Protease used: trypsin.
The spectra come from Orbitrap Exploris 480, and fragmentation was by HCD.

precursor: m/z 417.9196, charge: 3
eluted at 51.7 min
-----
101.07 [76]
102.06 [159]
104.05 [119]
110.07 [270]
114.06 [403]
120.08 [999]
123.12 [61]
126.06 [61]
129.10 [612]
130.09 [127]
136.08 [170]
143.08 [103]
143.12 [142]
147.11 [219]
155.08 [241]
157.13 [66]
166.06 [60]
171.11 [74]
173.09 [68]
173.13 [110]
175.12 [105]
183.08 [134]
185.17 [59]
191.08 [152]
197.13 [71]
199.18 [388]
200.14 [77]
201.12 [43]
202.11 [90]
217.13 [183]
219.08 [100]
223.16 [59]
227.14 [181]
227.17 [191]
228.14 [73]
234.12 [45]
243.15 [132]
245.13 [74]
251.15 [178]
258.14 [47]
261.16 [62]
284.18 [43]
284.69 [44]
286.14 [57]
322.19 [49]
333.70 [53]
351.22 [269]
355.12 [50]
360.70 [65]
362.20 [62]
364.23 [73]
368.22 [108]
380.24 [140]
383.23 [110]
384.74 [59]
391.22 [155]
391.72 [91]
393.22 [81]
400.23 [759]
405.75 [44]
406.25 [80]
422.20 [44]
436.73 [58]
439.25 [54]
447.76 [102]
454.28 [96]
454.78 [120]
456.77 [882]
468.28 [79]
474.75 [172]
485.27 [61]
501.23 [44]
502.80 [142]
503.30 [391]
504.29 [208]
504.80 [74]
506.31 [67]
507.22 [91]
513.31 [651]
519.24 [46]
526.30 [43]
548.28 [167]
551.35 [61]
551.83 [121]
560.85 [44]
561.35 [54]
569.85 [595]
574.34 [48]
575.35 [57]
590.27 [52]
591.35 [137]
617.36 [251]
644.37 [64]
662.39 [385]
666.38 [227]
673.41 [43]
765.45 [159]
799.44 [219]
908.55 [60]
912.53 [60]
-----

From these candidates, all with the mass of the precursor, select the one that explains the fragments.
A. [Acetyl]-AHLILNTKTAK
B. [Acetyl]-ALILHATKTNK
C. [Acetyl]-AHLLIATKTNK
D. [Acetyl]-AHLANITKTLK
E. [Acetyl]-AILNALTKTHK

[Acetyl]-ALILHATKTNK (B).

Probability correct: 0.99
Matched peaks:
ion	m/z
y8++	456.77
y7++	400.23
y9++	513.31
y1-H2O	129.10
y10++	569.85
b1	114.06
y6	662.39
immonium H	110.07
y7	799.44
y1	147.11
b2	227.14
y7-H2O++	391.22
y10+++	380.24
y5	591.35
y2-H2O	243.15
y1-NH3	130.09
y8-H2O++	447.76
y7-NH3++	391.72
y9-NH3++	504.80
ILH internal	364.23
y3-NH3++	173.09
y6-H2O	644.37
y3	362.20
y2	261.16
y8	912.53
y10-H2O++ isotope	561.35
LHA internal	322.19
y10-H2O++	560.85